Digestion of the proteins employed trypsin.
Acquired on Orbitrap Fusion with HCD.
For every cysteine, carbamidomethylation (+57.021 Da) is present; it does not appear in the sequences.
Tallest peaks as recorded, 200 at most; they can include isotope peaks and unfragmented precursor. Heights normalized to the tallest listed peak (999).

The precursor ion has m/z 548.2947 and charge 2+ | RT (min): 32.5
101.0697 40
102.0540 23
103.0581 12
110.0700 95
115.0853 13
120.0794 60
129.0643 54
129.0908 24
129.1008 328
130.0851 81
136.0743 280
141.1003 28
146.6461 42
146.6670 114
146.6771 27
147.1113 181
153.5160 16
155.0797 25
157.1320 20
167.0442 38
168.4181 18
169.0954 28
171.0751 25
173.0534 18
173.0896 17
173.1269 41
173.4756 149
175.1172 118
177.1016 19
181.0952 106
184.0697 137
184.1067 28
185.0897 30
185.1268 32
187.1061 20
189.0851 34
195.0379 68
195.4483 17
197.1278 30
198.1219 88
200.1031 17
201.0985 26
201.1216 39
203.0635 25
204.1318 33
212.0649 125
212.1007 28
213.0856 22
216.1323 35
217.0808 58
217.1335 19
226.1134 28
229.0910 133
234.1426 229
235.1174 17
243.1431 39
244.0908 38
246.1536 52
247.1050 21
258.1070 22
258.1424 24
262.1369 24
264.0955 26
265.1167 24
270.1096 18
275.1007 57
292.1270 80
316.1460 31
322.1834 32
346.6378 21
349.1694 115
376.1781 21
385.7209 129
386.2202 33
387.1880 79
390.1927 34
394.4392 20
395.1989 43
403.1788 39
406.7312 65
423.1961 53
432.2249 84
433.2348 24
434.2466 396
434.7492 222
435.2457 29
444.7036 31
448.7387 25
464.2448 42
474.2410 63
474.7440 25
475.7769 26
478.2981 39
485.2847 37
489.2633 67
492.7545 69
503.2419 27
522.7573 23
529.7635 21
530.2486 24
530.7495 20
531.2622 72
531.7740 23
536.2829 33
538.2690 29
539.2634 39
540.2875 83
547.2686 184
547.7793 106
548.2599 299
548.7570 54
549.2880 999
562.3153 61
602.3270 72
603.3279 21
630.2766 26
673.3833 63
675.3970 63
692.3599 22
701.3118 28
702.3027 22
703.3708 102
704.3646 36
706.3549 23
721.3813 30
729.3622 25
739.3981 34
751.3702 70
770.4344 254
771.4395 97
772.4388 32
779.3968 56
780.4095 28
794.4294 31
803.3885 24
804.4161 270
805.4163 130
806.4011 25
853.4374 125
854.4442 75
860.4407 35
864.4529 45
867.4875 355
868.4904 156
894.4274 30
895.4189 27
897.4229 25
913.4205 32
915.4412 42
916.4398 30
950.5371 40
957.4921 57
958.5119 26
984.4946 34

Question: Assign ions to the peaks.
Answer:
y(8)++: 434.2466
y(8): 867.4875
y(1)-H2O: 129.1008
y(7): 770.4344
y(8)++ M+1: 434.7492
y(1): 147.1113
y(8) M+1: 868.4904
b(2): 229.0910
y(7)++: 385.7209
b(2)-NH3: 212.0649
y(7) M+1: 771.4395
y(1)-NH3: 130.0851
y(4): 489.2633
y(6): 673.3833
b(4): 423.1961
a(4): 395.1989
imm(Q): 101.0697
internal-PPAIV: 478.2981
y(3): 390.1927
y(7)++ M+1: 386.2202
y(7) M+2: 772.4388
a(2): 201.0985
y(2): 262.1369

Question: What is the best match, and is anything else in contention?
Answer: NNPPAIVQDK [very high, 99%]

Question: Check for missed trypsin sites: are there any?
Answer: No site was missed.